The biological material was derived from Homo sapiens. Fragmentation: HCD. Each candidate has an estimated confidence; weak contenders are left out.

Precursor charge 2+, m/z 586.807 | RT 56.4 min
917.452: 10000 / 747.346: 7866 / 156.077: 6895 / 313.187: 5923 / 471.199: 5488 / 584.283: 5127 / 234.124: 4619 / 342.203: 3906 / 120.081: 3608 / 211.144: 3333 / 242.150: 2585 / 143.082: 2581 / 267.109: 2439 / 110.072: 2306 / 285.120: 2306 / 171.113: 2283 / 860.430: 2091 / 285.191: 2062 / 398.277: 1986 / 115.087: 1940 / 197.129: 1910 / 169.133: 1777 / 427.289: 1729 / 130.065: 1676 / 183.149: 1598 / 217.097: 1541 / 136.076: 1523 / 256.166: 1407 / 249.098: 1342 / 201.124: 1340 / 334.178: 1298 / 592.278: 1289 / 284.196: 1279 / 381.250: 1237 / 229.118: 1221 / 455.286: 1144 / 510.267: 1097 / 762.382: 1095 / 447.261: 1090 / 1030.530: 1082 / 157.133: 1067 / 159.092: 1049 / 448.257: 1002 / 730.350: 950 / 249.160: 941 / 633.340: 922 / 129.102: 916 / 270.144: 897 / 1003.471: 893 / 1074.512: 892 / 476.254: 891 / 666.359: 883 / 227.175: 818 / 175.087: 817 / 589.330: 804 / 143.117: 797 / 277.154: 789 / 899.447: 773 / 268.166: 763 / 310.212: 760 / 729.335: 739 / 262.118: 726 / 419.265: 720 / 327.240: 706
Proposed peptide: AAIGLYLWEH
Estimated confidence: 0.99
Lower-ranked matches: none close
Mods: none
Chemical formula: C57H81N13O14
Theoretical neutral mass: 1171.6026 Da
Explained intensity: 60%
Bonds covered: 8 of 9
From protein: Ribitol-5-phosphate xylosyltransferase 1 (RXYLT1, Q9Y2B1)
Position in protein: 106-115
Residues whose order the peaks leave open: none
Fragment matches: y1 at 156.077; y2 at 285.120; y3 at 471.199; y4 at 584.283; y5 at 747.346; y6 at 860.430; y7 at 917.452; y8 at 1030.530; b2 at 143.082; b3 at 256.166; b4 at 313.187; b6 at 589.330; y2-H2O at 267.109; y5-H2O at 729.335; y7-H2O at 899.447; a2 at 115.087; a4 at 285.191; internal IG-CO at 143.117; internal IG at 171.113; internal AIG at 242.150; internal LY-CO at 249.160; internal LY at 277.154; internal IGL at 284.196; internal GLY at 334.178; internal IGLY at 447.261; internal YLWE at 592.278; H immonium at 110.072; Y immonium at 136.076; W immonium at 159.092